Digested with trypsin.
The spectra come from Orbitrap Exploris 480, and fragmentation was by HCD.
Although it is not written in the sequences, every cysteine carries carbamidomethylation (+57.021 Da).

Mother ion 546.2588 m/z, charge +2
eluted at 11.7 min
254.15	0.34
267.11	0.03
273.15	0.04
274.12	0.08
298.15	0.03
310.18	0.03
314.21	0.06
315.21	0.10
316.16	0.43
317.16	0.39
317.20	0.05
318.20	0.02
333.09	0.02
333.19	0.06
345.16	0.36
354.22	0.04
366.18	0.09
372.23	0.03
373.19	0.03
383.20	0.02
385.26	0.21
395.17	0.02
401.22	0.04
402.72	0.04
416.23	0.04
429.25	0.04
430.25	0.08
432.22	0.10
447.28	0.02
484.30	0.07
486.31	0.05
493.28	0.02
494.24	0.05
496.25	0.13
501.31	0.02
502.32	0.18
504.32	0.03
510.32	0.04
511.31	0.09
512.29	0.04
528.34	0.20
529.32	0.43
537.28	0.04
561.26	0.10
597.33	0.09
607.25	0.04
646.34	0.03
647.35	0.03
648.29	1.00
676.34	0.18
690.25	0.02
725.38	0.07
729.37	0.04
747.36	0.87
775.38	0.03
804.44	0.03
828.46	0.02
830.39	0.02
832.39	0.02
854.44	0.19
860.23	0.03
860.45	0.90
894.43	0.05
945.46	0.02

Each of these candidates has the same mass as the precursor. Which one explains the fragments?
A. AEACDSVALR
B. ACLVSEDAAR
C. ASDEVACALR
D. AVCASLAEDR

The answer is B.

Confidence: very high, 99%
Annotated peaks: 648.29 (y6), 860.45 (y8), 747.36 (y7), 345.16 (b3), 561.26 (y5), 432.22 (y4), 274.12 (int. CL), 373.19 (int. CLV)
Likely also present: VHEQPDPLR (2+, m/z 545.78): 366.18 (b3), 385.26 (y3), 597.33 (y5), 854.44 (y7)